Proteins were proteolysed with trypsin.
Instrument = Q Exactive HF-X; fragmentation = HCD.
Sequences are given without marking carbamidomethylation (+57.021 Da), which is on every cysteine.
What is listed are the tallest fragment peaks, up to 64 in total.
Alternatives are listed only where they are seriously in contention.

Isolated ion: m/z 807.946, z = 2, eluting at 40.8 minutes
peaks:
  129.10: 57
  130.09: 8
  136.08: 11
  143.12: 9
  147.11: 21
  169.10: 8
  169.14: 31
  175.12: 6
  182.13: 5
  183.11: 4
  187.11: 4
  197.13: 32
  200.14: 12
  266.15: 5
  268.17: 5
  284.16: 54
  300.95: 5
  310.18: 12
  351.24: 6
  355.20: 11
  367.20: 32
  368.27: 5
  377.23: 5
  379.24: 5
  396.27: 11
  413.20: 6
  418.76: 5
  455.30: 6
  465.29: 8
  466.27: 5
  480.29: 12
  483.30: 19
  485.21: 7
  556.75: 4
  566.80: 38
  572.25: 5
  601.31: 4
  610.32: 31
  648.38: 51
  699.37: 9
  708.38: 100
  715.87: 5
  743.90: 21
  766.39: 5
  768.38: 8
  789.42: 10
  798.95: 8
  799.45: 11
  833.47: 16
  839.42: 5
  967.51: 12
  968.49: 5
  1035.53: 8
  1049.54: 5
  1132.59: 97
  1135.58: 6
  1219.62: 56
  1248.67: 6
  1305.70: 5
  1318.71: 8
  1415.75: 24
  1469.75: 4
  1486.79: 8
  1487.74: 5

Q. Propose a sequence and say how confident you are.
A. KAPVSPW[Oxidation]GQPALGYK, fairly confident

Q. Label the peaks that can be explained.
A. 129.10 is y(1)-H2O; 130.09 is y(1)-NH3; 136.08 is Y immonium; 147.11 is y(1); 169.10 is internal-AP; 169.14 is internal-PV-CO; 182.13 is b(2)-H2O; 183.11 is b(2)-NH3; 187.11 is internal-VS; 197.13 is internal-PV; 200.14 is b(2); 266.15 is internal-PVS-H2O; 268.17 is internal-APV; 284.16 is internal-PVS; 310.18 is y(2); 355.20 is internal-APVS; 367.20 is y(3); 368.27 is a(4); 379.24 is b(4)-NH3; 396.27 is b(4); 455.30 is a(5); 465.29 is b(5)-H2O; 466.27 is b(5)-NH3; 480.29 is y(4); 483.30 is b(5); 566.80 is y(10)^2+; 601.31 is y(11)-H2O^2+; 610.32 is y(11)^2+; 648.38 is y(6); 699.37 is y(13)-H2O^2+; 708.38 is y(13)^2+; 743.90 is y(14)^2+; 798.95 is parent-H2O^2+; 799.45 is parent-H2O^2+ 13C; 833.47 is y(8); 967.51 is b(9); 1035.53 is y(9); 1132.59 is y(10); 1219.62 is y(11); 1318.71 is y(12); 1415.75 is y(13); 1469.75 is y(14)-NH3; 1486.79 is y(14)

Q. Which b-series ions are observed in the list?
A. b2, b4, b5 and b9.

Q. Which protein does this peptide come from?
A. Large ribosomal subunit protein uL2 (rplB, A0A2R7ZTP0, Carnobacterium divergens), residues 244 to 258; it is shared, with other genes numbering 1.

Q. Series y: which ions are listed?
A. y1, y2, y3, y4, y6, y8, y9, y10, y11, y12, y13 and y14.

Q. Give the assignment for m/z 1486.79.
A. m/z 1486.79, ion y(14), the last 14 residues (APVSPWGQPALGYK), charge 1+.